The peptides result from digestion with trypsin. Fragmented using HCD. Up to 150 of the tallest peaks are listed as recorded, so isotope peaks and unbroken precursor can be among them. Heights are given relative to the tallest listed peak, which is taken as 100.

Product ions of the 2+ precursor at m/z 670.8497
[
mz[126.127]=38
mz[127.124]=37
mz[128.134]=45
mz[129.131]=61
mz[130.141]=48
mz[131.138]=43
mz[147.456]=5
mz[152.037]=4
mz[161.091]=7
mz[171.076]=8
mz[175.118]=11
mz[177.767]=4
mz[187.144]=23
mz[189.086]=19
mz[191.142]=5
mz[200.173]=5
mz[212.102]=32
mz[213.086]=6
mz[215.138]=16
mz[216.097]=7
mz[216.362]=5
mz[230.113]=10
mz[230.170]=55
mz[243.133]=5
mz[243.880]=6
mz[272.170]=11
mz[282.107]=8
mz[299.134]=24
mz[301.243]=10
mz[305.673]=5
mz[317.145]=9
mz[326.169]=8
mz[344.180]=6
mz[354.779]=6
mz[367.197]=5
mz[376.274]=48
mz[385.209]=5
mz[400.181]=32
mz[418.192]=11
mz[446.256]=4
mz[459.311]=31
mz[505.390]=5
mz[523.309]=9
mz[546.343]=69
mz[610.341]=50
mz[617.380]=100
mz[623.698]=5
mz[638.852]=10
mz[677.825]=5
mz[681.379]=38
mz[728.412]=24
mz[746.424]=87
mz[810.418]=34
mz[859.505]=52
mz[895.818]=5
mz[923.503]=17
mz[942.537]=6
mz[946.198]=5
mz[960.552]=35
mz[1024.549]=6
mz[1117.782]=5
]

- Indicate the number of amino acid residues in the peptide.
  10 residues.

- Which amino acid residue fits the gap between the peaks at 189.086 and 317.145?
  Gap: 128.059 | Match: glutamine (Q) | Residue mass: 128.059

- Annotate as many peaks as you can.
  126.127 reporter ion, 127.124 reporter ion, 128.134 reporter ion, 129.131 reporter ion, 130.141 reporter ion, 131.138 reporter ion, 161.091 a2, 171.076 b2-H2O, 189.086 b2, 230.170 whole tag, 299.134 b3-H2O, 317.145 b3, 326.169 TLE-H2O internal, 344.180 TLE internal, 376.274 y1, 400.181 b4-H2O, 418.192 b4, 459.311 y2-CH4SO, 523.309 y2, 546.343 y3-CH4SO, 610.341 y3, 617.380 y4-CH4SO, 638.852 p-CH4SO^2, 681.379 y4, 746.424 y5-CH4SO, 810.418 y5, 859.505 y6-CH4SO, 923.503 y6, 960.552 y7-CH4SO, 1024.549 y7

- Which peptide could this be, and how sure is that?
  TSQTLEASM(+15.99)K(+229.16)
Match probability: 99%
Also possible: none

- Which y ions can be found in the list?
  y1, y2, y3, y4, y5, y6 and y7.